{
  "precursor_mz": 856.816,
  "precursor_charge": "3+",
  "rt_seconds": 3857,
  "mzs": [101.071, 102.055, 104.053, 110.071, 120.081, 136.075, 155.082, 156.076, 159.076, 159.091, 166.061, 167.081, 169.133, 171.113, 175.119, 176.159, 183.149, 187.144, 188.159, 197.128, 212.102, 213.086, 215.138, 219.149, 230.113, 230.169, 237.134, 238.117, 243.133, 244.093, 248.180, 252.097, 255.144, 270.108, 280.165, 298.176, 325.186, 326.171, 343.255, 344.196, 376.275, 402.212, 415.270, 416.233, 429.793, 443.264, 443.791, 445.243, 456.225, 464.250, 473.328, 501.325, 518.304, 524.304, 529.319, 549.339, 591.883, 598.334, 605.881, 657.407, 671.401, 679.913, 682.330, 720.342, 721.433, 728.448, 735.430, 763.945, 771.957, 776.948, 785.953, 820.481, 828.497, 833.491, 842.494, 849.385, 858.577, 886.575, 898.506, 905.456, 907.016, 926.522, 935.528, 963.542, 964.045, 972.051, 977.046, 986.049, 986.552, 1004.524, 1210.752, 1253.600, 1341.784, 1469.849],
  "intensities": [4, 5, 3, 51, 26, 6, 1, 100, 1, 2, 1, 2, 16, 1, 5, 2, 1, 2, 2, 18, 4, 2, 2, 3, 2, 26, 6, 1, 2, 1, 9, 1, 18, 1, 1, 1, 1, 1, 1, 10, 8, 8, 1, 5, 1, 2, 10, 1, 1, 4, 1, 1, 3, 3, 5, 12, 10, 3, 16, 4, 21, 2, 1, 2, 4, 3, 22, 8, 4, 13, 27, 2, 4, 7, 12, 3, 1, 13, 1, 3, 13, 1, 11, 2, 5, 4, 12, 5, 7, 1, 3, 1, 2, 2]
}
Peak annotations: 156.076: y1+; 110.071: imm H; 785.953: b10++; 120.081: imm F; 230.169: whole tag; 735.430: b9++; 671.401: b8++; 197.128: PV internal; 255.144: y2+; 169.133: PV-CO internal; 605.881: b7++; 907.016: b12++; 776.948: b10-H2O++; 886.575: b4+; 842.494: b11++; 977.046: b14-H2O++; 549.339: b6++; 935.528: b13++; 344.196: PVF internal; 443.791: b4++; 402.212: y3+; 986.552: b14++ 13C; 833.491: b11-H2O++; 237.134: y2-H2O+; 529.319: b3+; 102.055: imm E; 416.233: b2+; 986.049: b14++; 212.102: PN internal; 101.071: imm Q; 104.053: imm M; 598.334: y5+; 1210.752: b7+; 443.264: PVFV internal; 1341.784: b8+; 243.133: LE internal; 230.113: QT internal; 215.138: TL internal; 1469.849: b9+; 187.144: TL-CO internal; 501.325: a3+; 280.165: TPV-H2O internal; 445.243: TPVF internal; 926.522: b13-H2O++; 898.506: b12-NH3++; 858.577: a4+; 325.186: PNL internal; 159.076: GT internal; 298.176: TPV internal; 456.225: PNLM internal
Proposed peptide: [+229.1629]-DAIK[+229.1629]PNLMQTLEGTPVFVH
ID confidence: very strong
Modifications: a TMT 6/10/11-plex tag on the N-terminus and a TMT 6/10/11-plex tag on K4
Chemical formula: C111[13C]8H192N26[15N]2O32S
Backbone bonds with an ion: 15 of 18
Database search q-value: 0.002
Precursor neutral mass: 2567.426 Da
Stretches of unproven order: D1-A2, P5-N6, P15-V16

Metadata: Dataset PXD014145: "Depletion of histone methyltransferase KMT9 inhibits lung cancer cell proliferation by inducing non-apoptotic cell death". Sample from Homo sapiens. Conditions of this sample: strain: A549; material: cells; time: 3 days after transfection; medium: DMEM with 10% fetal calf serum; mixed conditions: siControl and siKMT9alpha knock-down, 4 replicates each. Cleavage enzyme: trypsin. Fragmentation was carried out by HCD, with Q Exactive as the instrument.